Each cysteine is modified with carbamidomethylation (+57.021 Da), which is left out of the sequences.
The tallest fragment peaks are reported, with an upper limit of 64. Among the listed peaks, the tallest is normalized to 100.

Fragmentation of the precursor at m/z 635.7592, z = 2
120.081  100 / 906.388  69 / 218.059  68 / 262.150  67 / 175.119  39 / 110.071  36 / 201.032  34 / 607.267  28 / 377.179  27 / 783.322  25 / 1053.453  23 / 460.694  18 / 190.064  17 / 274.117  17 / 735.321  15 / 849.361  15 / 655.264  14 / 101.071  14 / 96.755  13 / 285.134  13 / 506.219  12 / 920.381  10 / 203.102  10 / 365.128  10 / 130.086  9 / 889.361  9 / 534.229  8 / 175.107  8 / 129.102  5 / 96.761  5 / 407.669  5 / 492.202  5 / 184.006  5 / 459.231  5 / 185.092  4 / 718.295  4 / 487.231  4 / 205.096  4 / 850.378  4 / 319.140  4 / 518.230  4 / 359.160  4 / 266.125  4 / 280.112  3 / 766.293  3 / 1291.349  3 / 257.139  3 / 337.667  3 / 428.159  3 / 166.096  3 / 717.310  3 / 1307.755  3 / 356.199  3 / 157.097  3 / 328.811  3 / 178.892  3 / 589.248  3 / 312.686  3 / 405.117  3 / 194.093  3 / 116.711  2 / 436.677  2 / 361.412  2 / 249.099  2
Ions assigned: y1 (175.119), y2 (262.150), y3 (377.179), y4 (506.219), y5 (607.267), y6 (735.321), y7 (849.361), y8 (906.388), y9 (1053.453), b2 (218.059), b3 (365.128), y6-H2O (717.310), y6-NH3 (718.295), y8-NH3 (889.361), y9-H2O++ (518.230), a2 (190.064), internal-FG (205.096), internal-FGN (319.140), immonium Q (101.071), immonium F (120.081)
Proposed peptide: GCFGNQTEDSR
Estimated probability: 99%
Next best: -
Chemical formula: C49H75N17O21S
Intensity explained: 63%
Protein: Guanine nucleotide-binding protein G(s) subunit alpha (TRIADDRAFT_35829, B3RVD7)
Protein positions: 2-12
Residues whose order the peaks leave open: G1-C2

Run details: Organism of origin: Trichoplax sp. H2. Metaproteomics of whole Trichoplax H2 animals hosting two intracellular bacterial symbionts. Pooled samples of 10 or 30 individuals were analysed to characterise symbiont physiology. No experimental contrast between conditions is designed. Proteolysis: trypsin. Tandem mass spectra were obtained on Q Exactive by means of HCD fragmentation.